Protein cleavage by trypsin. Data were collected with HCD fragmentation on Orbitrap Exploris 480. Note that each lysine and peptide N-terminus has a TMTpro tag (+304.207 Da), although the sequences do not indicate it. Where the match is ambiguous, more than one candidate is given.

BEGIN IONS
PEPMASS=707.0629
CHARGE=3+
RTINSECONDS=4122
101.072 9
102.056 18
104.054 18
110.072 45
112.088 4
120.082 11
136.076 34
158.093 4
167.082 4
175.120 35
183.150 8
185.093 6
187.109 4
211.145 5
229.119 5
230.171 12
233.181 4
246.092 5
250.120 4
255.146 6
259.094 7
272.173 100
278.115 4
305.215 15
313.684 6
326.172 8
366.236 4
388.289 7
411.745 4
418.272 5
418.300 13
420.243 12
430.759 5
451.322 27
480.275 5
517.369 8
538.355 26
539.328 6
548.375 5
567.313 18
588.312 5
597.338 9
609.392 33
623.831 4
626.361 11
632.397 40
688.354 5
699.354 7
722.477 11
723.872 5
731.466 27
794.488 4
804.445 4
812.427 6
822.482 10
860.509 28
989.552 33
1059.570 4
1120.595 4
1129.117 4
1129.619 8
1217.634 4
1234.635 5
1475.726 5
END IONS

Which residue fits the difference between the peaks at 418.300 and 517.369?
Gap 99.069: valine (V), residue mass 99.068.

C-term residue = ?
Lysine (K)

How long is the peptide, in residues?
Its length is 13 residues.

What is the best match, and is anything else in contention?
LVDVEEMNYLASK 99%

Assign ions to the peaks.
{"102.056": "imm. E", "104.054": "imm. M", "136.076": "imm. Y", "305.215": "cleaved tag", "418.300": "b1", "451.322": "y1", "517.369": "b2", "538.355": "y2", "609.392": "y3", "632.397": "b3", "722.477": "y4", "731.466": "b4", "860.509": "b5", "989.552": "b6", "1120.595": "b7", "1234.635": "b8"}

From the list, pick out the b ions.
b1, b2, b3, b4, b5, b6, b7 and b8.

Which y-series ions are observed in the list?
y1, y2, y3 and y4.